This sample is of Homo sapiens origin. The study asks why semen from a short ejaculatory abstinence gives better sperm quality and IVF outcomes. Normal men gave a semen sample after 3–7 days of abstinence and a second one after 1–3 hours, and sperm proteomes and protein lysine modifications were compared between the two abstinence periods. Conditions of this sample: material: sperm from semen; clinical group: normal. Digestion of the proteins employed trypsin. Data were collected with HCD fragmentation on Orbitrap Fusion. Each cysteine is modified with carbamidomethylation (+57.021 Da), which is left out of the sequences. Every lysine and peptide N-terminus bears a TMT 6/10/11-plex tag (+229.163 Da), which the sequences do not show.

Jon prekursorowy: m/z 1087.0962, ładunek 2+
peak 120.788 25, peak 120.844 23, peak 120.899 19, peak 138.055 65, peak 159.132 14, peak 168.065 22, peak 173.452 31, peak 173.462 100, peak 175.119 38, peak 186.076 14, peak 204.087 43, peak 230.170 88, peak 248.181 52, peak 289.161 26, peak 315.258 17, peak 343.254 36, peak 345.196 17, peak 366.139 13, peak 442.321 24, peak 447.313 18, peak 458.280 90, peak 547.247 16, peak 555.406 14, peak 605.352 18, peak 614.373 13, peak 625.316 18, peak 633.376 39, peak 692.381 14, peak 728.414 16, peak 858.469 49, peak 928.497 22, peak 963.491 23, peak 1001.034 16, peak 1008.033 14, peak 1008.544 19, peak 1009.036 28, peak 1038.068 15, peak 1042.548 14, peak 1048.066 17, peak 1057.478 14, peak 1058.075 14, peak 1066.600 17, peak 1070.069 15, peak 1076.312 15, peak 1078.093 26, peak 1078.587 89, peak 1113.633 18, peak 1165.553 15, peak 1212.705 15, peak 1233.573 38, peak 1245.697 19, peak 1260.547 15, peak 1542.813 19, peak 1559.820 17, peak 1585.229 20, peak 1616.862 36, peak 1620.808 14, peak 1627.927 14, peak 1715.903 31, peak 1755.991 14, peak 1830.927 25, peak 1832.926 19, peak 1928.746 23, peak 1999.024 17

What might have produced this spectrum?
{"LDVGNAEVKLEEENR": "high"}

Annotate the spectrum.
458.28 b2, 1078.59 p-NH3²⁺, 230.17 whole tag, 858.47 y13²⁺, 175.12 y1, 1616.86 y12, 343.25 b1, 1715.90 y13, 289.16 y2, 1078.09 p-H2O²⁺, 1830.93 y14, 928.50 b7, 1542.81 y11-NH3, 1245.70 y8, 315.26 a1, 1559.82 y11, 547.25 y4, 728.41 b5, 1755.99 b12, 614.37 b4

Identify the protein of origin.
B-cell receptor-associated protein 31 (BCAP31, P51572), residues 168 to 182.